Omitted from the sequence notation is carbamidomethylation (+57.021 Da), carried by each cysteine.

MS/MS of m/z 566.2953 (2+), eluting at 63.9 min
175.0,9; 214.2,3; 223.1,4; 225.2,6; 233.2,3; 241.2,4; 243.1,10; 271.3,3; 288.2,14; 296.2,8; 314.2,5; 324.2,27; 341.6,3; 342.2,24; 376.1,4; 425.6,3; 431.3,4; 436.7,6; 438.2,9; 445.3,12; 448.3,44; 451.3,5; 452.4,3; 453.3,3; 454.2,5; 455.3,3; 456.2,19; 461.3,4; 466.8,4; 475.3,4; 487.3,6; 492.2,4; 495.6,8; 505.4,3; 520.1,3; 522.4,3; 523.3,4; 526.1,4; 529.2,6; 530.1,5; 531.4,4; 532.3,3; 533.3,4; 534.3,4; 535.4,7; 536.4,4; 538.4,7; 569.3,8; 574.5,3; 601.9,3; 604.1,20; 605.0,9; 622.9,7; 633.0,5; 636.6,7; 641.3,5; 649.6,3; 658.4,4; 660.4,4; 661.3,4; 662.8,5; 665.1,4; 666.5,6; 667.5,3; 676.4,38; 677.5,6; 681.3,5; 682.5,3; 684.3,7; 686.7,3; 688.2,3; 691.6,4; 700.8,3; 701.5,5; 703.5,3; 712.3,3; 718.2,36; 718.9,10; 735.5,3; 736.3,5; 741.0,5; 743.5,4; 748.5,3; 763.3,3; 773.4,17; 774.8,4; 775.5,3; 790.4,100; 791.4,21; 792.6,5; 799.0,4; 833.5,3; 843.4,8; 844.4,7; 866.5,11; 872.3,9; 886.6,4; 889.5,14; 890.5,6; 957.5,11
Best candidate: [Formyl]-LTVNLDCIR
P(correct): 45%
Alternative assignments: [Formyl]-LTVNLDCLR (confidence 45%)
Mass alone cannot separate the I and L versions.
Matched peaks, assuming the first: 175.0 (y1), 225.2 (b2-H2O), 243.1 (b2), 288.2 (y2), 314.2 (a3), 324.2 (b3-H2O), 342.2 (b3), 438.2 (b4-H2O), 445.3 (y7++), 448.3 (y3), 456.2 (b4), 569.3 (b5), 658.4 (y5-H2O), 676.4 (y5), 677.5 (y5 isotope), 684.3 (b6), 773.4 (y6-NH3), 790.4 (y6), 791.4 (y6 isotope), 889.5 (y7), 890.5 (y7 isotope), 957.5 (b8)

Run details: Species listed for the study: Mus musculus and Rattus norvegicus. Conditions of this sample: material: brain membrane fraction; treatment: affinity purification with anti-NRX1-3; method: Orbitrap Elite, CID top10. The proteins underwent trypsin digestion. Fragmentation mode: CID. Fragment masses are of low resolution, good to about 0.5 m/z.